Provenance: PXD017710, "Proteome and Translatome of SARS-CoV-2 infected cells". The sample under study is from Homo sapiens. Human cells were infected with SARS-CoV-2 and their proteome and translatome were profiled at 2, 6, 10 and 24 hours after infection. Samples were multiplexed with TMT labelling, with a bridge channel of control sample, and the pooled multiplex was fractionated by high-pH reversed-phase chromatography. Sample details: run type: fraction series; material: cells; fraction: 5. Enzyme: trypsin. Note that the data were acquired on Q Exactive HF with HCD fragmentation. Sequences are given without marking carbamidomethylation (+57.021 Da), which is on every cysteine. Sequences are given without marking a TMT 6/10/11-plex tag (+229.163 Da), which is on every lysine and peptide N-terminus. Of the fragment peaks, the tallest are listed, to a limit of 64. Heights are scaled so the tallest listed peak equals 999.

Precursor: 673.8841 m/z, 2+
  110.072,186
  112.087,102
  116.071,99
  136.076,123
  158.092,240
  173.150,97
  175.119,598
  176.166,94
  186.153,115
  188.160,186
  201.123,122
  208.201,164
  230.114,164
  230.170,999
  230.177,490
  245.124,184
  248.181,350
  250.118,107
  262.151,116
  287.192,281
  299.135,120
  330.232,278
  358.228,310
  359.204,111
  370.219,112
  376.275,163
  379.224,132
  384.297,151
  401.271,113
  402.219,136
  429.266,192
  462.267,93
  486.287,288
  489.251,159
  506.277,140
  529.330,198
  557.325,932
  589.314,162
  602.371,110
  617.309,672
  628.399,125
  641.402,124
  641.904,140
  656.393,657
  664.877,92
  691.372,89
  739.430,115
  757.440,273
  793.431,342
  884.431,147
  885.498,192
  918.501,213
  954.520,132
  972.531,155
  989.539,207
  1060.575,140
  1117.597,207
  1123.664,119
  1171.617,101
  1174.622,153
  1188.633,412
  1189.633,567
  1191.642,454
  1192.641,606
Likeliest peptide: GAAGAVTQSLSR - 0.99
PTMs: only the fixed ones; Chemical formula: C53[13C]4H100N17[15N]O19; Calculated monoisotopic mass: 1345.7517 Da; Observed mass: 1345.754 Da
Peak identities: 112.087 imm R-NH3, 158.092 y1-NH3, 175.119 y1, 230.170 tag ion, 245.124 y2-NH3, 262.151 y2, 287.192 b1, 330.232 a2, 358.228 b2, 401.271 a3, 429.266 b3, 462.267 y4, 486.287 b4, 529.330 a5, 557.325 b5, 628.399 a6, 656.393 b6, 664.877 precursor-H2O++, 691.372 y6, 739.430 b7-H2O, 757.440 b7, 885.498 b8, 918.501 y9, 954.520 b9-H2O, 972.531 b9, 989.539 y10, 1060.575 y11